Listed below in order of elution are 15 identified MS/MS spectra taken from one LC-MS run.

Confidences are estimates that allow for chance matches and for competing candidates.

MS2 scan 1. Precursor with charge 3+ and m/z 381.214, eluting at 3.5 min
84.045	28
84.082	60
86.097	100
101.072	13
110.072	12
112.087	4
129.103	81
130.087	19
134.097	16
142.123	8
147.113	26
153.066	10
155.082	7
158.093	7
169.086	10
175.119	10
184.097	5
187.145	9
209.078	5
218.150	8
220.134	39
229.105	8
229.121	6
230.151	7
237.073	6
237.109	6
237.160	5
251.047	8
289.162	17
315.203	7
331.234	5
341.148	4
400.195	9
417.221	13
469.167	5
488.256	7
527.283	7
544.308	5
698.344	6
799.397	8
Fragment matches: 147.113 -> y1 | 218.150 -> y2 | 331.234 -> y3 | 698.344 -> y6 | 799.397 -> y7 | 129.103 -> y1-H2O | 130.087 -> y1-NH3 | 187.145 -> a2 | 469.167 -> int(THDD) | 84.082 -> imm. K-NH3 | 86.097 -> imm. L/I | 110.072 -> imm. H
Top hit: LTKTHDDLAK (secure)

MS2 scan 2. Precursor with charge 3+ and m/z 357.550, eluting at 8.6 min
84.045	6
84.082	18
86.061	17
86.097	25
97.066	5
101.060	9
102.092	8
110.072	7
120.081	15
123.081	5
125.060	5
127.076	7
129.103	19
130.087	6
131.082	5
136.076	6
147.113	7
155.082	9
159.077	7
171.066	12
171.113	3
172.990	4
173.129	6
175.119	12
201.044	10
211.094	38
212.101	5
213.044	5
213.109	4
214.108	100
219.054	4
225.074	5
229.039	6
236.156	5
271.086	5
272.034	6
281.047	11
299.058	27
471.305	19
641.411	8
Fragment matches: 175.119 -> y1 | 471.305 -> y4 | 236.156 -> y4(2+) | 641.411 -> y6 | 159.077 -> b2 | 212.101 -> b3-H2O | 131.082 -> a2 | 84.082 -> imm. K-NH3
Top hit: TGATVAVPAKR (probable)

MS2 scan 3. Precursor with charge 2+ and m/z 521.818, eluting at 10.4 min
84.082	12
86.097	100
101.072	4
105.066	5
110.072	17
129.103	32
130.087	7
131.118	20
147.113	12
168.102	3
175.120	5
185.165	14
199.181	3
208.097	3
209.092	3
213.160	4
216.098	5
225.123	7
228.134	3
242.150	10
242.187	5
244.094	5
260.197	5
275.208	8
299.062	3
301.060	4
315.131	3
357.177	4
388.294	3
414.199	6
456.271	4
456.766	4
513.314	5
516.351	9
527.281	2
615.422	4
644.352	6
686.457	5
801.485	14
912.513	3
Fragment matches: 147.113 -> y1 | 275.208 -> y2 | 388.294 -> y3 | 516.351 -> y5 | 615.422 -> y6 | 686.457 -> y7 | 801.485 -> y8 | 242.150 -> b2 | 357.177 -> b3 | 527.281 -> b5 | 129.103 -> y1-H2O | 130.087 -> y1-NH3 | 912.513 -> y9-NH3 | 456.271 -> y9-H2O(2+) | 456.766 -> y9-NH3(2+) | 225.123 -> b2-NH3 | 216.098 -> int(QD-CO) | 228.134 -> int(AVG) | 242.187 -> int(LK) | 244.094 -> int(QD) | 315.131 -> int(QDA) | 414.199 -> int(QDAV) | 84.082 -> imm. K-NH3 | 86.097 -> imm. L/I | 101.072 -> imm. Q
Top hit: IQDAVGALKK (secure)

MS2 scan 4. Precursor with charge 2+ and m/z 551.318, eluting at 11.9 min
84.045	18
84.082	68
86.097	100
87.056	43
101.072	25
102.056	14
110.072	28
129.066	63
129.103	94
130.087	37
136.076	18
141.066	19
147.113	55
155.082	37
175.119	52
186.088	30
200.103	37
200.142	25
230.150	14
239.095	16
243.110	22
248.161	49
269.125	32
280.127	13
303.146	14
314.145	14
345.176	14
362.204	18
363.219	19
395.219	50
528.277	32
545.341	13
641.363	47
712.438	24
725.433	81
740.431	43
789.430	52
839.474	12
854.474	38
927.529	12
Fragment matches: 147.113 -> y1 | 248.161 -> y2 | 362.204 -> y3 | 528.277 -> b4 | 641.363 -> b5 | 740.431 -> b6 | 854.474 -> b7 | 129.103 -> y1-H2O | 130.087 -> y1-NH3 | 230.150 -> y2-H2O | 345.176 -> y3-NH3 | 712.438 -> a6 | 84.045 -> imm. E-H2O | 84.082 -> imm. K-NH3 | 86.097 -> imm. L/I | 87.056 -> imm. N | 102.056 -> imm. E
Top hit: RLEELVNTK (secure)

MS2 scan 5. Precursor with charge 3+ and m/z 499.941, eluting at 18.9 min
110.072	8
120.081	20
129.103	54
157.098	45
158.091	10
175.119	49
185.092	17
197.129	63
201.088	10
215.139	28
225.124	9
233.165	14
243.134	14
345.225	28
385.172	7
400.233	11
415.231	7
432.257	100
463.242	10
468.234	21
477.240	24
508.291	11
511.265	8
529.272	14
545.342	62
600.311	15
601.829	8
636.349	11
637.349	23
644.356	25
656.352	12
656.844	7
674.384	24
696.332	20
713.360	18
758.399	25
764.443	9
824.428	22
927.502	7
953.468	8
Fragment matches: 175.119 -> y1 | 345.225 -> y3 | 432.257 -> y4 | 545.342 -> y5 | 674.384 -> y6 | 601.829 -> y10(2+) | 637.349 -> y11(2+) | 225.124 -> b2 | 696.332 -> b6 | 824.428 -> b7 | 953.468 -> b8 | 477.240 -> b8(2+) | 158.091 -> y1-NH3 | 415.231 -> y4-NH3 | 468.234 -> b8-H2O(2+) | 197.129 -> a2 | 201.088 -> int(AE) | 215.139 -> int(EL-CO) | 243.134 -> int(EL) | 400.233 -> int(RDK) | 529.272 -> int(ERDK)
Top hit: (pyro)-QLAERDKELSGLR (secure)
Likely also present: SPPSEAYKQFVSR/3 at m/z 499.26, with 185.092 -> b2 | 508.291 -> y4 | 636.349 -> y5 | 764.443 -> y6 | 927.502 -> y7

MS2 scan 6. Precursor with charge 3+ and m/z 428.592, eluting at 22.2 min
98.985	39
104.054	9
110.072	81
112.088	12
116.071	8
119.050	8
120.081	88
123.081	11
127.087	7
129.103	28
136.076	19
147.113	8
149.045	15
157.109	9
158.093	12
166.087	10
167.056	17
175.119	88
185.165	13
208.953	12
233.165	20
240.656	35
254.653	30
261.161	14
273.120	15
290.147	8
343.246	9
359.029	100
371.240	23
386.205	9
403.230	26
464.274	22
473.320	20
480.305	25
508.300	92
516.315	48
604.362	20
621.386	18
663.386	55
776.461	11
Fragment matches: 175.119 -> y1 | 290.147 -> y2 | 403.230 -> y3 | 516.315 -> y4 | 663.386 -> y5 | 776.461 -> y6 | 371.240 -> b3 | 508.300 -> b4 | 254.653 -> b4(2+) | 621.386 -> b5 | 157.109 -> y1-H2O | 158.093 -> y1-NH3 | 273.120 -> y2-NH3 | 386.205 -> y3-NH3 | 127.087 -> b2-NH3(2+) | 604.362 -> b5-NH3 | 343.246 -> a3 | 480.305 -> a4 | 233.165 -> int(LF-CO) | 261.161 -> int(LF) | 110.072 -> imm. H | 112.088 -> imm. R-NH3 | 120.081 -> imm. F
Top hit: RLTHLFLLDR (secure)

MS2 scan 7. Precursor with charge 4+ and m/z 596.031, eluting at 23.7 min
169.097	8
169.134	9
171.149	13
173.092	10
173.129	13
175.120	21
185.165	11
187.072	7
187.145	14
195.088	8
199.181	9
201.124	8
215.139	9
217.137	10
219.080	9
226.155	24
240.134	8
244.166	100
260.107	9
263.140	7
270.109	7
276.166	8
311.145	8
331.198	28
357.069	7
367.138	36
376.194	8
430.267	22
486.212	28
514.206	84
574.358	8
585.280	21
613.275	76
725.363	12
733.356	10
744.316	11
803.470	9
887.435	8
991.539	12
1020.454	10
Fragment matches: 244.166 -> y2 | 331.198 -> y3 | 430.267 -> y4 | 733.356 -> y12(2+) | 195.088 -> b2 | 367.138 -> b4 | 514.206 -> b5 | 613.275 -> b6 | 744.316 -> b7 | 226.155 -> y2-H2O | 486.212 -> a5 | 585.280 -> a6 | 173.092 -> int(AT)
Top hit: HGGDFVMATPDRIEYM(ox)DVSPK (probable)

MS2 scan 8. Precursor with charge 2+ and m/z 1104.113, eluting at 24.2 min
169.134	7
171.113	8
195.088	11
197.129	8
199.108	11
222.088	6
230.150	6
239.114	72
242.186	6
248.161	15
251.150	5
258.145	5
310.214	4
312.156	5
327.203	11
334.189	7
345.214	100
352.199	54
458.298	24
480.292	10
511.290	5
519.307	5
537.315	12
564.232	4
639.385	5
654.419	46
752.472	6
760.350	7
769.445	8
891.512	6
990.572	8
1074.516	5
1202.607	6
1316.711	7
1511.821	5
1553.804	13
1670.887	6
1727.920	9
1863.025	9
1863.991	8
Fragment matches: 248.161 -> y2 | 345.214 -> y3 | 458.298 -> y4 | 654.419 -> y6 | 769.445 -> y7 | 1316.711 -> y12 | 1670.887 -> y16 | 1727.920 -> y17 | 239.114 -> b2 | 352.199 -> b3 | 480.292 -> b4 | 537.315 -> b5 | 891.512 -> b9 | 990.572 -> b10 | 1553.804 -> b15 | 1863.025 -> b18 | 230.150 -> y2-H2O | 327.203 -> y3-H2O | 334.189 -> b3-H2O | 519.307 -> b5-H2O | 169.134 -> int(PV-CO) | 171.113 -> int(IG) | 197.129 -> int(PV) | 199.108 -> int(PT) | 242.186 -> int(LK) | 251.150 -> int(HL) | 258.145 -> int(TGV) | 310.214 -> int(PVL) | 312.156 -> int(DPV)
Top hit: THLKGPTGVVIGYDDPVLPTK (secure)

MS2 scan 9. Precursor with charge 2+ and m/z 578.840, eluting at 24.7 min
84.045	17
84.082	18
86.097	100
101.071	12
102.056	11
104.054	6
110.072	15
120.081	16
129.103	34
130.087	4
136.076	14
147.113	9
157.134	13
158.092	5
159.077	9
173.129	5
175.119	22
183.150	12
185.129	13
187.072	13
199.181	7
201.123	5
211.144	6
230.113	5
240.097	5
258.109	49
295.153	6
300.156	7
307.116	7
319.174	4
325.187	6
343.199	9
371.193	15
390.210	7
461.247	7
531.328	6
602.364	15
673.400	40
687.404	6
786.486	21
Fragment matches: 175.119 -> y1 | 531.328 -> y5 | 602.364 -> y6 | 673.400 -> y7 | 786.486 -> y8 | 187.072 -> b2 | 258.109 -> b3 | 371.193 -> b4 | 158.092 -> y1-NH3 | 240.097 -> b3-H2O | 159.077 -> a2 | 230.113 -> a3 | 343.199 -> a4 | 157.134 -> int(AL-CO) | 185.129 -> int(AL) | 300.156 -> int(DAL) | 86.097 -> imm. L/I
Top hit: ADALIAATALAR (secure)

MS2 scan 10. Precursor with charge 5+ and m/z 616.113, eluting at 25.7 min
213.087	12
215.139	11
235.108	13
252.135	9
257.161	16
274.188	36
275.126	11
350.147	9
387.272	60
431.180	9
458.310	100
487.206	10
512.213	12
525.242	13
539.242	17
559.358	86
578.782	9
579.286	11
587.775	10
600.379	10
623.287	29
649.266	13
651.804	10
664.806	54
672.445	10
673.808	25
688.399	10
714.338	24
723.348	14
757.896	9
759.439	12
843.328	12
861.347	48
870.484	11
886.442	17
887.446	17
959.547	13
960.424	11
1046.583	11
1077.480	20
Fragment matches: 274.188 -> y2 | 387.272 -> y3 | 458.310 -> y4 | 559.358 -> y5 | 672.445 -> y6 | 959.547 -> y9 | 1046.583 -> y10 | 1077.480 -> b9 | 539.242 -> b9(2+) | 587.775 -> b10(2+) | 623.287 -> b11(2+) | 673.808 -> b12(2+) | 723.348 -> b13(2+) | 257.161 -> y2-NH3 | 757.896 -> y14-H2O(2+) | 664.806 -> b12-H2O(2+) | 714.338 -> b13-H2O(2+) | 213.087 -> int(PD) | 215.139 -> int(IT) | 275.126 -> int(HH) | 350.147 -> int(PDH) | 487.206 -> int(PDHH)
Top hit: GDFTTHRDFPATVVPDHHSTADITALVR (probable)

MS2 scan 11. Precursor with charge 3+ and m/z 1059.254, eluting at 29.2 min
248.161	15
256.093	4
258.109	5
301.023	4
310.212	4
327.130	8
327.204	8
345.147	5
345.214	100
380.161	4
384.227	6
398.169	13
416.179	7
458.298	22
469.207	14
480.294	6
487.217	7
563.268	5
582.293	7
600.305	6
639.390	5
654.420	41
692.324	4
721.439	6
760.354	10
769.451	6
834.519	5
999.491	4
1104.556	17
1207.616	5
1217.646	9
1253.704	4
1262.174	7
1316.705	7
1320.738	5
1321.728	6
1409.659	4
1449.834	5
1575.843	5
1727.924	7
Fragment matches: 248.161 -> y2 | 345.214 -> y3 | 458.298 -> y4 | 654.420 -> y6 | 769.451 -> y7 | 1104.556 -> y10 | 1217.646 -> y11 | 1316.705 -> y12 | 1727.924 -> y17 | 258.109 -> b3 | 416.179 -> b5 | 487.217 -> b6 | 600.305 -> b7 | 1320.738 -> b14 | 327.204 -> y3-H2O | 398.169 -> b5-H2O | 469.207 -> b6-H2O | 582.293 -> b7-H2O | 310.212 -> int(PVL) | 384.227 -> int(KGPT) | 480.294 -> int(LKTH)
Top hit: AADGTALAGLKTHLKGPTGVVIGYDDPVLPTK (probable)

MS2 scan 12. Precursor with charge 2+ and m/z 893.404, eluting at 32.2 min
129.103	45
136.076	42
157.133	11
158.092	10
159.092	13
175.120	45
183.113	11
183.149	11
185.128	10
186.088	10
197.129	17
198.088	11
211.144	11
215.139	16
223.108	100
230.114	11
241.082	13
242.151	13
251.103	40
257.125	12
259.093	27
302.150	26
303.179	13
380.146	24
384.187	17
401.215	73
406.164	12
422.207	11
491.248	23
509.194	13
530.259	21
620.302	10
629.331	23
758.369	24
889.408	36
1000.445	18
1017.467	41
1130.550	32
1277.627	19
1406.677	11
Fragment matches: 175.120 -> y1 | 401.215 -> y3 | 530.259 -> y4 | 629.331 -> y5 | 758.369 -> y6 | 889.408 -> y7 | 1017.467 -> y8 | 1130.550 -> y9 | 1277.627 -> y10 | 1406.677 -> y11 | 251.103 -> b2 | 380.146 -> b3 | 509.194 -> b4 | 158.092 -> y1-NH3 | 384.187 -> y3-NH3 | 1000.445 -> y8-NH3 | 223.108 -> a2 | 241.082 -> int(EE-H2O) | 242.151 -> int(LQ) | 259.093 -> int(EE) | 406.164 -> int(EEF) | 136.076 -> imm. Y
Top hit: SYEEFLQMEVEPER (secure)

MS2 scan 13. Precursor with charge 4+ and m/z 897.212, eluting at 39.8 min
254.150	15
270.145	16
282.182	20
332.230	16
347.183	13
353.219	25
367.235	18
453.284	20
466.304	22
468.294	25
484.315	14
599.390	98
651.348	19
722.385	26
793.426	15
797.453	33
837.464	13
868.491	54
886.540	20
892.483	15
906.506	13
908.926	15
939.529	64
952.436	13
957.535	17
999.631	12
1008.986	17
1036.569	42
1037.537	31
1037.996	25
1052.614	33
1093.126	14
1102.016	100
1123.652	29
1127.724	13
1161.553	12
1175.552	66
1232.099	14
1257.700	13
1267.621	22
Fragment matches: 468.294 -> y4 | 797.453 -> y7 | 868.491 -> y8 | 939.529 -> y9 | 1052.614 -> y10 | 1123.652 -> y11 | 908.926 -> b14(2+) | 952.436 -> b15(2+) | 1008.986 -> b16(2+) | 1102.016 -> b18(2+) | 1175.552 -> b19(2+) | 1232.099 -> b20(2+) | 1267.621 -> b21(2+) | 347.183 -> b3-H2O
Top hit: HVQQFQEEGYLRWDSLGEFLALAASLEHLAK (probable)

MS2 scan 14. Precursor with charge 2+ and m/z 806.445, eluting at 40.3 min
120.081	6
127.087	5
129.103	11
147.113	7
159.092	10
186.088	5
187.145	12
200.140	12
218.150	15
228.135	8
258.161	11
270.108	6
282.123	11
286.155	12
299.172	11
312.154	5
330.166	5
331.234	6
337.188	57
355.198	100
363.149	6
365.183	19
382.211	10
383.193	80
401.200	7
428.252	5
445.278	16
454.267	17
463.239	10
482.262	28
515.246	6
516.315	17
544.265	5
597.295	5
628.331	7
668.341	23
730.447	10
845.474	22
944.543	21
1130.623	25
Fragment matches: 147.113 -> y1 | 218.150 -> y2 | 331.234 -> y3 | 445.278 -> y4 | 516.315 -> y5 | 730.447 -> y7 | 845.474 -> y8 | 944.543 -> y9 | 1130.623 -> y10 | 270.108 -> b3 | 383.193 -> b4 | 482.262 -> b5 | 668.341 -> b6 | 129.103 -> y1-H2O | 200.140 -> y2-H2O | 428.252 -> y4-NH3 | 365.183 -> b4-H2O | 355.198 -> a4 | 454.267 -> a5 | 186.088 -> int(AN) | 228.135 -> int(NI) | 258.161 -> int(VW-CO) | 286.155 -> int(VW) | 299.172 -> int(LAN) | 312.154 -> int(DTL-H2O) | 330.166 -> int(DTL) | 159.092 -> imm. W
Top hit: (pyro)-QGTIVWVDTLANIAK (secure)

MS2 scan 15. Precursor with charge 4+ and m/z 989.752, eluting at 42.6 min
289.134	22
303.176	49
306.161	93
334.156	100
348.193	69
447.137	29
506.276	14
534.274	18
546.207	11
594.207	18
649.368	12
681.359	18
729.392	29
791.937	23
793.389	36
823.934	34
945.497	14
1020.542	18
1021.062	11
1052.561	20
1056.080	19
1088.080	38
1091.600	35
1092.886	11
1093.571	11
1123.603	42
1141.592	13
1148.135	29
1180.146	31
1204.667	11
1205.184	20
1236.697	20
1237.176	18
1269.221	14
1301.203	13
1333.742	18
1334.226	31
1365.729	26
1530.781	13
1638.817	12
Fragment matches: 303.176 -> y2 | 793.389 -> y6 | 681.359 -> y11(2+) | 823.934 -> y14(2+) | 945.497 -> y16(2+) | 1052.561 -> y18(2+) | 1088.080 -> y19(2+) | 1123.603 -> y20(2+) | 1180.146 -> y21(2+) | 1236.697 -> y22(2+) | 1301.203 -> y23(2+) | 1365.729 -> y24(2+) | 1020.542 -> y27(3+) | 1141.592 -> y30(3+) | 348.193 -> b3 | 534.274 -> b4 | 729.392 -> y6-CH4SO | 649.368 -> y11-CH4SO(2+) | 791.937 -> y14-CH4SO(2+) | 1056.080 -> y19-CH4SO(2+) | 1091.600 -> y20-CH4SO(2+) | 1148.135 -> y21-CH4SO(2+) | 506.276 -> a4 | 306.161 -> int(FW-CO) | 334.156 -> int(FW) | 447.137 -> int(SEDD)
Top hit: TVFWFSEDDVEELLAATLKDGIDRLIADTM(ox)IEQR (probable)

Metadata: Material from Nitrospira moscoviensis was analysed. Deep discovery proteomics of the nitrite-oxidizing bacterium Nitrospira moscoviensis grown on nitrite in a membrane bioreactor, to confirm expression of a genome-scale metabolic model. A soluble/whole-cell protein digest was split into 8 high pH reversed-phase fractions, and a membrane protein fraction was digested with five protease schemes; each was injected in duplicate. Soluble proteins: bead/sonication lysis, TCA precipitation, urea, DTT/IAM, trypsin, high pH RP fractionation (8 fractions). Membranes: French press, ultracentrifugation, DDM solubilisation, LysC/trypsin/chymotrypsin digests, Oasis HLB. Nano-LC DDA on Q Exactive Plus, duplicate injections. The sample: strain: M-1; genome: NZ_CP011801.1; material: cells; medium: NOB mineral salts medium with nitrite; setting: membrane bioreactor, steady state; extract: membrane protein fraction (DDM solubilised). The peptides result from digestion with trypsin.